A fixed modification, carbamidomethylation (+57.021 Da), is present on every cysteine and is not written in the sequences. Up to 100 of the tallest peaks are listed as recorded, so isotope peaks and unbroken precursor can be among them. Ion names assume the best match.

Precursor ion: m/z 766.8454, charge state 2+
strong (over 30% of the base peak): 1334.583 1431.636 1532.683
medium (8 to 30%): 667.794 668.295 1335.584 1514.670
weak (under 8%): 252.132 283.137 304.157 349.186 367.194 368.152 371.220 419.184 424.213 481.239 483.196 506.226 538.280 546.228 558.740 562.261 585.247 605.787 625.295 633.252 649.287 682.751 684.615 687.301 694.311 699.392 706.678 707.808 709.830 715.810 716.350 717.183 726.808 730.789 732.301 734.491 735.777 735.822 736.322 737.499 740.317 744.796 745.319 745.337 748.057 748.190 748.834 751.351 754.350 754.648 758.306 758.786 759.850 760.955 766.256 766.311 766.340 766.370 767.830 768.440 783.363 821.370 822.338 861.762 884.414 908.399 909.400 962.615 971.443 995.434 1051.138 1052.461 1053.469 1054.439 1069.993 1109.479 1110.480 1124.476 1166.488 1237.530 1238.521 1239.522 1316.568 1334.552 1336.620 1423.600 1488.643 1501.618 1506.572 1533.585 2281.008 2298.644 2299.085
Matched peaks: 304.157 y2, 562.261 y5, 649.287 y6, 821.370 y8, 908.399 y9, 995.434 y10, 1052.461 y11, 1109.479 y12, 1166.488 y13, 1237.530 y14, 1334.583 y15, 667.794 y15++, 1431.636 y16, 367.194 b4, 424.213 b5, 481.239 b6, 625.295 b8, 783.363 b10, 884.414 b11, 971.443 b12, 546.228 y12-H2O++, 1316.568 y15-H2O, 707.808 y16-NH3++, 349.186 b4-H2O, 694.311 b9-H2O, 1532.683 parent, 283.137 PAGG internal, 668.295 y15++ 13C, 909.400 y9 13C, 1053.469 y11 13C, 1110.480 y12 13C, 1335.584 y15 13C
Leading candidate: TPPAGGGSSATSGSNER
Confidence: secure, 99%
Other possibilities: nothing close
Bonds covered: 13 of 16
Order taken from the database: G13-N15, E16-R17

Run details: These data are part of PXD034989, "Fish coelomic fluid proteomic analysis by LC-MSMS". Protein digestion was performed with trypsin. The spectra were recorded on timsTOF Pro.